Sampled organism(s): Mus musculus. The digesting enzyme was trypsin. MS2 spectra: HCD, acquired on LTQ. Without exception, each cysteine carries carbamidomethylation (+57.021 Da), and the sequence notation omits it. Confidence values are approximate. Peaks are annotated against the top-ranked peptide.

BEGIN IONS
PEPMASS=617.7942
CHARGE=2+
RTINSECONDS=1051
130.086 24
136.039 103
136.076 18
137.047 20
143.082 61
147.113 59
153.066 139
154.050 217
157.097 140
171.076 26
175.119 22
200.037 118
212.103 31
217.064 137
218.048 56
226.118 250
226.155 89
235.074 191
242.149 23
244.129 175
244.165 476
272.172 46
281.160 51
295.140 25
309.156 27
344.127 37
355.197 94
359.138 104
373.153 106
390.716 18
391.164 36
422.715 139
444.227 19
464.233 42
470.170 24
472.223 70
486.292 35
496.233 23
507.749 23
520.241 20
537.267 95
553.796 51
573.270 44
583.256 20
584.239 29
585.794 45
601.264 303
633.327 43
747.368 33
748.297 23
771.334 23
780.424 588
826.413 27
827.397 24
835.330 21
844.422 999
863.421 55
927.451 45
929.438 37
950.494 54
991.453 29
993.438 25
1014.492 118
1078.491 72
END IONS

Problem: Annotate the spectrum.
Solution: y1 (147.11); y2 (244.17); y4 (486.29); y5 (633.33); y6 (747.37); y7 (844.42); y7++ (422.72); y8 (991.45); y8++ (496.23); y9 (1078.49); b2 (157.10); b3 (244.13); b4 (391.16); y1-NH3 (130.09); y2-H2O (226.16); y3-H2O (355.20); y7-CH4SO (780.42); y7-H2O (826.41); y7-NH3 (827.40); y7-CH4SO++ (390.72); y8-CH4SO++ (464.23); y9-CH4SO (1014.49); b3-H2O (226.12); b4-H2O (373.15); parent-CH4SO++ (585.79); internal PN (212.10); internal SM[Oxidation]-H2O (217.06); internal SM[Oxidation] (235.07); internal M[Oxidation]PN (359.14); internal PNM[Oxidation]L (472.22); internal PNM[Oxidation]LE (601.26)

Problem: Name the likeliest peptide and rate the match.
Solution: GVSM[Oxidation]PNM[Oxidation]LEPK (0.99)

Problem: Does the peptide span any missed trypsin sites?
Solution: Zero missed sites.

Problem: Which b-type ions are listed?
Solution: b2, b3 and b4.